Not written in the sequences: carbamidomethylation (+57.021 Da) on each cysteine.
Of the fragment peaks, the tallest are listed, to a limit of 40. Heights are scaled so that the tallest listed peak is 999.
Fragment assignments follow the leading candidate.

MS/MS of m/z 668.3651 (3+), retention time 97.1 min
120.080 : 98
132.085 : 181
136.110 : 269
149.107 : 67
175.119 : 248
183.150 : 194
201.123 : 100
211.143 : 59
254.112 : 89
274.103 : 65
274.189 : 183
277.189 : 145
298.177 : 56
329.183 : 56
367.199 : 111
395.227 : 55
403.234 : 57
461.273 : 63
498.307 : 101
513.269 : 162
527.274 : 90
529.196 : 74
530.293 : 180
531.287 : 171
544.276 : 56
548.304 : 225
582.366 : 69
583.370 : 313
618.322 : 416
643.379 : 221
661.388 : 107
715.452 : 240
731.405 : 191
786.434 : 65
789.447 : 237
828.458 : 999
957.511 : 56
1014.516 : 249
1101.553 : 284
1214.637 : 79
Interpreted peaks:
175.119 → y1 +R
274.189 → y2 +V
403.234 → y3 +E
531.287 → y5 +GA
618.322 → y6 +S
731.405 → y7 +L
828.458 → y8 +P
1014.516 → y10 +GE
1101.553 → y11 +S
1214.637 → y12 +I
277.189 → b2 +(+32.06)-ML
461.273 → b4 +PS
548.304 → b5 +S
661.388 → b6 +I
789.447 → b7 +Q
530.293 → b5-H2O
643.379 → b6-H2O
136.110 → a1
183.150 → int. LP-CO
201.123 → int. SI
211.143 → int. LP
274.103 → int. SGE
298.177 → int. LPS
329.183 → int. SIQ
513.269 → int. PSSIQ
Sequences that fit: {"(+32.06)-MLPSSIQISGEPLSGAEVR": "90%"}
PTMs: a deuterated dimethyl label on the N-terminus | Bond coverage: 14 of 18 | From protein: Leucine-rich repeat-containing protein 73 (Lrrc73, B2RWC4) | Protein positions: 1-19 | Organism: Mus musculus

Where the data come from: Material from Mus musculus was analysed. Sample conditions: strain: C57BL/6; material: primary cortical neurons (embryonic, 7 days in vitro); medium: neurobasal medium with B27; extract: N-terminal peptide enrichment (TAILS); fraction: fraction 1. Digestion enzyme: trypsin. The measurements used LTQ Orbitrap as the mass spectrometer and HCD for fragmentation.